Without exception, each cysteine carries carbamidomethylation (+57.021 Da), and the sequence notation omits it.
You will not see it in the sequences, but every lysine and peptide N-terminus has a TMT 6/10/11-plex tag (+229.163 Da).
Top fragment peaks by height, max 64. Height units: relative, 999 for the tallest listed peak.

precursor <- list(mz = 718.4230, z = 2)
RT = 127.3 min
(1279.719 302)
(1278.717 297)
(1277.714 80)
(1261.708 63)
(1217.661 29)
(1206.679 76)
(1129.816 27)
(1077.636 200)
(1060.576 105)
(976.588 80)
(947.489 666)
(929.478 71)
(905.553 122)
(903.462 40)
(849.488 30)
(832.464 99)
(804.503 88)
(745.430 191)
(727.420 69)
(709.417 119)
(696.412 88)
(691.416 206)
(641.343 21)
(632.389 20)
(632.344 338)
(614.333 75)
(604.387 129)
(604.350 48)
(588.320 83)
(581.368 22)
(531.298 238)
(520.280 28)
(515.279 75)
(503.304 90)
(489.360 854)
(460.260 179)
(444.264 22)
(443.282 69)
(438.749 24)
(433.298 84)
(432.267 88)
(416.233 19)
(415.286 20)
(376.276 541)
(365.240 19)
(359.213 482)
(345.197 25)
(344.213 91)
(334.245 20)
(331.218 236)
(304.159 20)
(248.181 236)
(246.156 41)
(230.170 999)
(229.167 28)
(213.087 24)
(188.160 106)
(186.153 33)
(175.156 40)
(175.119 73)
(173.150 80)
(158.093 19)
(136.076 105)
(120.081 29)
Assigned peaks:
376.28 → y1
489.36 → y2
604.39 → y3
691.42 → y4
804.50 → y5
905.55 → y6
976.59 → y7
1077.64 → y8
359.21 → b1
460.26 → b2
531.30 → b3
632.34 → b4
745.43 → b5
832.46 → b6
947.49 → b7
1060.58 → b8
614.33 → b4-H2O
727.42 → b5-H2O
929.48 → b7-H2O
331.22 → a1
432.27 → a2
503.30 → a3
604.35 → a4
709.42 → p-H2O++
230.17 → tag ion
Proposed peptide: ETATLSDIK
Reliability: 99%
Close rivals: none found
PTMs: only the fixed ones | Calculated monoisotopic mass: 1434.8336 Da | Error: -1.5 ppm | Explained intensity: 72% | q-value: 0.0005 | Protein: Alpha-actinin-4 (ACTN4, O43707) | Location: 442-450 | Organism: Homo sapiens | Peptide ends: one end was not made by the enzyme

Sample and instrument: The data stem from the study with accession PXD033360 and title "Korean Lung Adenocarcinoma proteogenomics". Sampled organism(s): Homo sapiens. Sample conditions: material: lung tissue; clinical group: never-smoker lung adenocarcinoma without EGFR or ALK alteration; extract: tryptic peptides, high-pH reversed-phase fraction, global proteome; fraction: 8. Protease for the digest: trypsin. Data were collected with HCD fragmentation on Q Exactive.